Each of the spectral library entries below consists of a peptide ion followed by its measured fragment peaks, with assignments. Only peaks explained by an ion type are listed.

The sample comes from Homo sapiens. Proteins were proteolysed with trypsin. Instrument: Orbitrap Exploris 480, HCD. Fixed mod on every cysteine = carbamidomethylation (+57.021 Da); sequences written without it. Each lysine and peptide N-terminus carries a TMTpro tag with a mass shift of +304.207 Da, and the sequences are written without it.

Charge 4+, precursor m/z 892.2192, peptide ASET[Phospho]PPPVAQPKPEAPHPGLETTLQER
175.119|8 [y1], 235.120|9 [internal PH], 305.214|12 [intact tag], 376.253|13 [b1],
463.283|11 [b2], 530.362|11 [internal PK], 572.305|7 [y10^2], 572.805|8 [y10^2 iso1],
592.326|13 [b3], 675.363|100 [b4-98], 747.400|9 [y6], 772.416|14 [b5-98],
773.339|8 [b4], 827.496|9 [internal PKPEA], 876.438|7 [y7], 1046.551|12 [y9],
1102.605|11 [y17^2], 1103.107|27 [y17^2 iso1], 1143.601|53 [y10], 1377.710|11 [y12],
1378.716|12 [y12 iso1], 1674.851|14 [y15]
Probability correct: 99%